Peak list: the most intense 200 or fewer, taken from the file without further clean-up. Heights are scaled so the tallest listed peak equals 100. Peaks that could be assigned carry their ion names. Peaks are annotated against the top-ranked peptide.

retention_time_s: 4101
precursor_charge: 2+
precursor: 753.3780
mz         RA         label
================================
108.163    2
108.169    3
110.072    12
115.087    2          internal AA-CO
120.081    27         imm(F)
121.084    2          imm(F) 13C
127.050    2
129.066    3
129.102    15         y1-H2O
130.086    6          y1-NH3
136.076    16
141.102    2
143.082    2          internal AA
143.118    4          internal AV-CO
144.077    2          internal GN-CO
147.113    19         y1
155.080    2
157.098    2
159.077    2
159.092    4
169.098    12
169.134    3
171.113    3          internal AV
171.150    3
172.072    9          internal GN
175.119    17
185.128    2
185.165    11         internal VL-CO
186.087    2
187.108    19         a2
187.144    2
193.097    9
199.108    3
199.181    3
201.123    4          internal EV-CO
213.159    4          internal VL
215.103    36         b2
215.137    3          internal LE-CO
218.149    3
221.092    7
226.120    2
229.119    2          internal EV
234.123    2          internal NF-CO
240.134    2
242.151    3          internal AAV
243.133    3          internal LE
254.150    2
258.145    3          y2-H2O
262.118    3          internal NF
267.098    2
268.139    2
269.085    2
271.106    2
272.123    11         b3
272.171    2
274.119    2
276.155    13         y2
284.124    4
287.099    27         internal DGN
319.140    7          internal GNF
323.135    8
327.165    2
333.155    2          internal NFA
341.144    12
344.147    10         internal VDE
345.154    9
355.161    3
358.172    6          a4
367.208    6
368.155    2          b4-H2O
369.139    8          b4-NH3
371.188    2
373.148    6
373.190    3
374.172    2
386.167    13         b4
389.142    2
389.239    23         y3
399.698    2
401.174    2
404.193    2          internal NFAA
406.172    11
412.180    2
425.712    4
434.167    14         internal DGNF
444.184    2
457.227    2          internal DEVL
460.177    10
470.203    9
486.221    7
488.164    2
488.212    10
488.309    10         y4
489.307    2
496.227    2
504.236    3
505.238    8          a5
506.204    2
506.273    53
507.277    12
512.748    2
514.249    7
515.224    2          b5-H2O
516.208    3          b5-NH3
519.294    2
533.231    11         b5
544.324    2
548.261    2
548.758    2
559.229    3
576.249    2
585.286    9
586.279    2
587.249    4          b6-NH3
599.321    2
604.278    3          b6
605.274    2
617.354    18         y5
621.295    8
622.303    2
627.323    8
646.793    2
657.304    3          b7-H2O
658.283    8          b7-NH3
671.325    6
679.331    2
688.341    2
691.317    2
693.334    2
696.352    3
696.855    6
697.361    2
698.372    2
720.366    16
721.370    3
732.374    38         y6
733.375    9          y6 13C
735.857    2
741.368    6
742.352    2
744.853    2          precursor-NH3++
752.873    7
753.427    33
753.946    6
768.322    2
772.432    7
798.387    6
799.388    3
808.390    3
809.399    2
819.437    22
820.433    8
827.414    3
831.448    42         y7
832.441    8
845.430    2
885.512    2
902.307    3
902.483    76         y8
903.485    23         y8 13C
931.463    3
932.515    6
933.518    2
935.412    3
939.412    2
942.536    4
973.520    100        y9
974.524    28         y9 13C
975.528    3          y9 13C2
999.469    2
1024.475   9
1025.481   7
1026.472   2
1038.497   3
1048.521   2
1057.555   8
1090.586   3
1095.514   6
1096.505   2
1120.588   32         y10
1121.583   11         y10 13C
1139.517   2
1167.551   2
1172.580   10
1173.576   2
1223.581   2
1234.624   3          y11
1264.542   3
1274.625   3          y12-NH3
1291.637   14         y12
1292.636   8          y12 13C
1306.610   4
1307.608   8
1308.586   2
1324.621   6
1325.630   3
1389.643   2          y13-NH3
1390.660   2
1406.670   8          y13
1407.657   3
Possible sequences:
* VDGNFAAVDEVLEK (99%)
PTMs: none
Molecular formula: C66H104N16O24
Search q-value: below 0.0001
Residues the ladder does not order: none

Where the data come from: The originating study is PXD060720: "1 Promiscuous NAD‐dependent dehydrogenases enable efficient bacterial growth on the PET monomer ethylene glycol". The sample is from Paracoccus denitrificans SD1. Experimental condition: material: cells. The protease here was trypsin. MS instrument: Orbitrap Exploris 480 | fragmentation: HCD.